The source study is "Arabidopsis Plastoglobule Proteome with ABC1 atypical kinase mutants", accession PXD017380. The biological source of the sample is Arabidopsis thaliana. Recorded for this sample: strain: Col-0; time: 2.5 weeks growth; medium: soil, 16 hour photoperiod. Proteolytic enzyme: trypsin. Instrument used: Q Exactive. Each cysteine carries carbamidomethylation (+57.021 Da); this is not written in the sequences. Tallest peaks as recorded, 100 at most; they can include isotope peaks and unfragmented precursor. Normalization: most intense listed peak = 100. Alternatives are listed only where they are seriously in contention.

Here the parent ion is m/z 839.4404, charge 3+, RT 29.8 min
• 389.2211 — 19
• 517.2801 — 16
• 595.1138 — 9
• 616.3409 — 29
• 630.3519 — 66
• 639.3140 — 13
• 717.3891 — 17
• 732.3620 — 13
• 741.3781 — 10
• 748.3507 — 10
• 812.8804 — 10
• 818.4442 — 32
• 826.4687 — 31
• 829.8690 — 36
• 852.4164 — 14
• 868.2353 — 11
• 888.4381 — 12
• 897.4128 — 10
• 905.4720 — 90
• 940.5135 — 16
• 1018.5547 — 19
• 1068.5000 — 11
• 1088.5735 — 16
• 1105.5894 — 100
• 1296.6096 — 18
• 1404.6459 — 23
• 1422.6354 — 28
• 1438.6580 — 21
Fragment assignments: 389.2211 (y3 +NQK), 517.2801 (y4 +Q), 616.3409 (y5 +V), 717.3891 (y6 +T), 818.4442 (y7 +T), 905.4720 (y8 +S), 1018.5547 (y9 +L), 1105.5894 (y10 +S), 630.3519 (b6), 826.4687 (b8 +PV), 940.5135 (b9 +N), 888.4381 (y8-NH3), 1088.5735 (y10-NH3), 741.3781 (b15-NH3++)
Top candidate: KATSLEPVNNNGSVSLSTTVQNQK
Estimated confidence: 90%
Modified residues: none; Intensity explained: 67%; Bond coverage: 11 of 23; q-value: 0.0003; Protein match: Phytyl ester synthase 1, chloroplastic (PES1, Q9ZVN2); Position in protein: 36-59; Measured neutral mass: 2515.299 Da; Stretches of unproven order: K1-E6, P7-V8, N10-V14, N22-K24